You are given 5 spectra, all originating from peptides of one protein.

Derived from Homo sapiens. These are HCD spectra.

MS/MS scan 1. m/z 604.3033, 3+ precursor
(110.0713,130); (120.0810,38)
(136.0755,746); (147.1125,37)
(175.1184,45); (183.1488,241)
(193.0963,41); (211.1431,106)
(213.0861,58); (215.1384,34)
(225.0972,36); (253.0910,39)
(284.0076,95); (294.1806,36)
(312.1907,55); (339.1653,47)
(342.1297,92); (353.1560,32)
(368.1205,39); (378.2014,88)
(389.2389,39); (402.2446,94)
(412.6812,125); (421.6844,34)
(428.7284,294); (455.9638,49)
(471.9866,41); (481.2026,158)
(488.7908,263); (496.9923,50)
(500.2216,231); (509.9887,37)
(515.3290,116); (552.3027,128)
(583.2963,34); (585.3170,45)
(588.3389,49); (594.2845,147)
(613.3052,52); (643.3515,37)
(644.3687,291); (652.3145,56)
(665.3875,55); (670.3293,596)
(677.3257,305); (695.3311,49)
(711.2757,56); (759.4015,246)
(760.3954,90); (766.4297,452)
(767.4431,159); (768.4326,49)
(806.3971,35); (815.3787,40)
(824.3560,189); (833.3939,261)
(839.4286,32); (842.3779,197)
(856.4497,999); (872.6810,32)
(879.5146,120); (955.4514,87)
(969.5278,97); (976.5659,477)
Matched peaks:
imm. H	110.07
y(1)	175.12
internal LP-CO	183.15
internal LP	211.14
internal PD	213.09
internal LT	215.14
a(2)	225.10
b(2)	253.09
b(6)-H2O 2+	339.17
internal PDE	342.13
b(3)	368.12
y(3)	402.24
b(7)-H2O 2+	412.68
b(7) 2+	421.68
y(7) 2+	428.73
b(4)	481.20
y(4)	515.33
b(5)	594.28
y(5)	644.37
b(6)-H2O	677.33
b(6)	695.33
y(6)	759.40
b(7)-H2O	824.36
y(7)-NH3	839.43
b(7)	842.38
y(7)	856.45
b(8)	955.45
y(8)	969.53
First choice: DHDLLTM[Oxidation]LPDEILNR (prob. 0.99)

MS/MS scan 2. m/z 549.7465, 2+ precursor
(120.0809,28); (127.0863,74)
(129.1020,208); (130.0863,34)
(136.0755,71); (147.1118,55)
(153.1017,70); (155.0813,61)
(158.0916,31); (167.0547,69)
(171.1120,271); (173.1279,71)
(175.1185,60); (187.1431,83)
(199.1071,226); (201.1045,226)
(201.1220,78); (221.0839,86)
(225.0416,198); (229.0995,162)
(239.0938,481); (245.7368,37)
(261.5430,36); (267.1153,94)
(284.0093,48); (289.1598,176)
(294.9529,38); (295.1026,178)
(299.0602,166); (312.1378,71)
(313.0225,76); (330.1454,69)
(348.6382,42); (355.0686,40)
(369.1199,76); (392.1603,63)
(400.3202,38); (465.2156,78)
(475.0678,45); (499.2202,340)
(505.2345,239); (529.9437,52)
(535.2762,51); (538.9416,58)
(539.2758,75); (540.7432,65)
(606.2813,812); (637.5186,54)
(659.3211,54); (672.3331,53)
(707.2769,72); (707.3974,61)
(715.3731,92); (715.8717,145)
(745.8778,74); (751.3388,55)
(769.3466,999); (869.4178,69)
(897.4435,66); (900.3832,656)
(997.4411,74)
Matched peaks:
imm. Y	136.08
y(1)-NH3	158.09
a(2)	171.11
y(1)	175.12
b(2)	199.11
internal PM-CO	201.10
internal PM	229.10
y(2)	289.16
b(3)-H2O	312.14
b(3)	330.15
internal PMY	392.16
y(8) 2+	499.22
y(4)	505.23
prec-H2O 2+	540.74
y(5)	606.28
y(6)-H2O	751.34
y(6)	769.35
y(7)	900.38
y(8)	997.44
First choice: TPMYTSENR (prob. 0.99)

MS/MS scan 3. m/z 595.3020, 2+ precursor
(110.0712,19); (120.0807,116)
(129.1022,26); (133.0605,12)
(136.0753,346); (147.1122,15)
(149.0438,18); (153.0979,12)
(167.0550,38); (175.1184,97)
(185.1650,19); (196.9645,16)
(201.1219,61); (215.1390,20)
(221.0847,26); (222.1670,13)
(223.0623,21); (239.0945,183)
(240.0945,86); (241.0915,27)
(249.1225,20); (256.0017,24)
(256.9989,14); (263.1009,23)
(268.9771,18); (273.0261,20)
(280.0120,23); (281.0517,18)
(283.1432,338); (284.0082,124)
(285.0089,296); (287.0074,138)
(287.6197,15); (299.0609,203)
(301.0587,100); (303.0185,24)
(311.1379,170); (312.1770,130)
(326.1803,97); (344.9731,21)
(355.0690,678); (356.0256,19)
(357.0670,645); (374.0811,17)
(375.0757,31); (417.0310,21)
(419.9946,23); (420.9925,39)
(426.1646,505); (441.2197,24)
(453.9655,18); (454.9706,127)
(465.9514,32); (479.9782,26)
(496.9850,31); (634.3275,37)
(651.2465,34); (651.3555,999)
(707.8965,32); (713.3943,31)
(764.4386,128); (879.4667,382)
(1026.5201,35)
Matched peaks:
imm. H	110.07
imm. F	120.08
imm. Y	136.08
y(1)	175.12
internal FD	263.10
a(2)	283.14
b(2)	311.14
y(2)	312.18
y(5) 2+	326.18
b(3)	426.16
y(3)	441.22
y(5)-NH3	634.33
y(5)	651.36
y(6)	764.44
y(7)	879.47
First choice: YFDIPLEHR (prob. 0.99)

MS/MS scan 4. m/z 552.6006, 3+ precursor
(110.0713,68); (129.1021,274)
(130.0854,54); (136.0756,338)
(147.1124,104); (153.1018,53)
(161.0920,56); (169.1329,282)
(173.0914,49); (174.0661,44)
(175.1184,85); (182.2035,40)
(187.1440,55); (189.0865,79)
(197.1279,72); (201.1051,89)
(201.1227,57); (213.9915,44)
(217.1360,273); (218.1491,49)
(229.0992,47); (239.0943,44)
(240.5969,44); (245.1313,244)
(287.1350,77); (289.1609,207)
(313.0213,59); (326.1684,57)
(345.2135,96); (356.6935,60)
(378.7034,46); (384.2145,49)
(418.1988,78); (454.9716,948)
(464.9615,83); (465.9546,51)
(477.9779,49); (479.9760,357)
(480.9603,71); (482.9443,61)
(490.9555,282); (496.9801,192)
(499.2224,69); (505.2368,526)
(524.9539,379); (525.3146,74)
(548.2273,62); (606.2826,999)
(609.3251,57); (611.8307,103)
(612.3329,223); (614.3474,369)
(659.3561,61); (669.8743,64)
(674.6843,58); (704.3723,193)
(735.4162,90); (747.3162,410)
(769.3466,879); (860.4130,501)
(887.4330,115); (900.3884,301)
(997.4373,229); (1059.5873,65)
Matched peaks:
imm. Y	136.08
y(1)	175.12
y(2)	289.16
b(6) 2+	378.70
y(3)	418.20
y(8) 2+	499.22
y(4)	505.24
y(5)	606.28
b(5)	659.36
y(6)	769.35
b(7)	887.43
y(7)	900.39
y(8)	997.44
First choice: [Acetyl]-KKMQTPMYTSENR (prob. 0.95)

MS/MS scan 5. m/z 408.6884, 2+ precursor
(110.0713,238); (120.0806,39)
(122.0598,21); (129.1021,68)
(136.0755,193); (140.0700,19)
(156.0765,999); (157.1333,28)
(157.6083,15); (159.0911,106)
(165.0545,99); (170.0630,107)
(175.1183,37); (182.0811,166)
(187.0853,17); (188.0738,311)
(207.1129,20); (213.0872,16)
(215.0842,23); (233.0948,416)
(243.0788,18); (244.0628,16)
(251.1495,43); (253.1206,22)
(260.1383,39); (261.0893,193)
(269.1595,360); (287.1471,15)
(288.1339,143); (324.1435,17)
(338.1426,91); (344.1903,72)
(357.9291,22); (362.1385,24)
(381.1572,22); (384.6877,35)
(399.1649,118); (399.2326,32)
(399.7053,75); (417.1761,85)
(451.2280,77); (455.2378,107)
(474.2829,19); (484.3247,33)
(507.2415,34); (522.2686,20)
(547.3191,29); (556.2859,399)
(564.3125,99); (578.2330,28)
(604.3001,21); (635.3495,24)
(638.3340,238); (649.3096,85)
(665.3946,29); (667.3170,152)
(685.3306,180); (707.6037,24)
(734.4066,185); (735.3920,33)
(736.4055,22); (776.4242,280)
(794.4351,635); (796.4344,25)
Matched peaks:
imm. H	110.07
y(1)	156.08
imm. W	159.09
a(2)	233.09
b(2)-H2O	243.08
y(2)-H2O	251.15
internal TW-CO	260.14
b(2)	261.09
y(2)	269.16
internal TW	288.13
b(3)	362.14
internal ETW-H2O	399.16
internal ETW	417.18
y(3)	455.24
y(4)	556.29
y(5)-H2O	667.32
y(5)	685.33
First choice: METWLH (prob. 0.98)

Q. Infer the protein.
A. Factor associated with metabolism and energy (CCDC198, Q9NVL8).

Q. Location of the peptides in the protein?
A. YFDIPLEHR (80-88), KKMQTPMYTSENR (136-148), TPMYTSENR (140-148), DHDLLTMLPDEILNR (202-216), METWLH (243-248).

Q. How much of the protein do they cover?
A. Covered: 43 of 296 residues = 15%.